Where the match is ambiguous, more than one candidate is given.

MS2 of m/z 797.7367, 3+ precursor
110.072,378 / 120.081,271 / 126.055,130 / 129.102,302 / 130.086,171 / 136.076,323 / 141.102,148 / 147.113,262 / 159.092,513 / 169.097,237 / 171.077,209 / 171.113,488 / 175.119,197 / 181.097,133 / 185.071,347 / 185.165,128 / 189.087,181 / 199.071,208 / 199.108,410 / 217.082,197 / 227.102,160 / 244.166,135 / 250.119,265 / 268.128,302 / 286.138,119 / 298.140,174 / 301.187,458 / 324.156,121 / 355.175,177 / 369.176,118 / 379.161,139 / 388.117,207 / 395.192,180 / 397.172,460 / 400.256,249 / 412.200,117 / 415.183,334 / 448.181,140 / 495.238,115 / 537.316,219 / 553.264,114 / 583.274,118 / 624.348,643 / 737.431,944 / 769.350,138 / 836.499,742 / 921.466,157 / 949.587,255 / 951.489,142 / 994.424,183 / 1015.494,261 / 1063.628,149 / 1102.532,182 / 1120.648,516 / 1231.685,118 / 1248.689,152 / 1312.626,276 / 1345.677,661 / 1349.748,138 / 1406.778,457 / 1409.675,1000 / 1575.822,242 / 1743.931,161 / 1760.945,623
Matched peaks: Imm-H = 110.072; y1-H2O+ = 129.102; y1-NH3+ = 130.086; internal PA-CO = 141.102; y1+ = 147.113; Imm-W = 159.092; internal PA = 169.097; internal PT-CO = 171.113; internal PT-H2O = 181.097; a2+ = 189.087; b2-H2O+ = 199.071; internal PT = 199.108; b2+ = 217.082; internal EP = 227.102; y2+ = 244.166; a3+ = 286.138; internal EPA = 298.140; y3+ = 301.187; internal PAW = 355.175; b4-H2O+ = 397.172; y4+ = 400.256; internal PAWG = 412.200; b4+ = 415.183; y5+ = 537.316; internal PTSEPA = 583.274; y6+ = 624.348; y7+ = 737.431; y8+ = 836.499; y9+ = 949.587; y10+ = 1063.628; y11+ = 1120.648; y12-NH3+ = 1231.685; y13+ = 1349.748; y14+ = 1406.778; y15-NH3+ = 1575.822; y17-NH3+ = 1743.931; y17+ = 1760.945
Likeliest peptide: ESPTSEPAWGTQGNLVISHVGPK (prob. 0.99)
Theoretical neutral mass: 2390.1866 Da; Mass error: +0.7 ppm; Bonds covered: 16 of 22; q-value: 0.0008; Neutral mass: 2390.188 Da

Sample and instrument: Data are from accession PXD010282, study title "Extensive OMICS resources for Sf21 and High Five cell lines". The study's record names Spodoptera frugiperda and Trichoplusia ni. Sample details: strain: Sf21; material: cells; extract: tryptic peptides, high pH reversed-phase prefractionated; method: MaxQuant Andromeda peak list, HCD FTMS. Digestion enzyme: trypsin. Multiply charged fragments may be listed at their singly charged m/z, since the data were charge-deconvoluted.